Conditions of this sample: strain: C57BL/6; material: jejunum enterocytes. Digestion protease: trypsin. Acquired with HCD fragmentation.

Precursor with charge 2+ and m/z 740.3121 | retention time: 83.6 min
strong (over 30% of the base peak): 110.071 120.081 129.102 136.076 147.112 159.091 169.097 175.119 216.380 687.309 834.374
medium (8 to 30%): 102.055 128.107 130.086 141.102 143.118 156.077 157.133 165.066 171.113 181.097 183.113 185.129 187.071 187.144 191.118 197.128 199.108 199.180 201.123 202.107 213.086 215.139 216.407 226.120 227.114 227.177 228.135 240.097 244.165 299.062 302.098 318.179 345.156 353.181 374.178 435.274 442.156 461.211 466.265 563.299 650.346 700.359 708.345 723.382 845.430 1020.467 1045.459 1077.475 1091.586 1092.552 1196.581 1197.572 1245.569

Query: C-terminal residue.
Residue: histidine (H).

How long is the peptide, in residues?
13 residues long.

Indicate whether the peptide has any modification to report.
None to report.

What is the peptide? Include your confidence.
DGETGWFPESFAH
Conf.: 0.99

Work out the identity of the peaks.
102.055 Imm-E, 110.071 Imm-H, 120.081 Imm-F, 156.077 y1, 159.091 Imm-W, 227.114 y2, 302.098 b3, 345.156 internal-TGW, 374.178 y3, 442.156 b5-H2O, 461.211 y4, 687.309 y6, 834.374 y7, 1020.467 y8, 1077.475 y9

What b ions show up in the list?
b3.

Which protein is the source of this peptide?
Rho guanine nucleotide exchange factor 16 (Arhgef16, Q3U5C8), residues 677 to 689.

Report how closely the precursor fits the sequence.
Since the calculated m/z is 740.3124, the error works out to -0.4 ppm.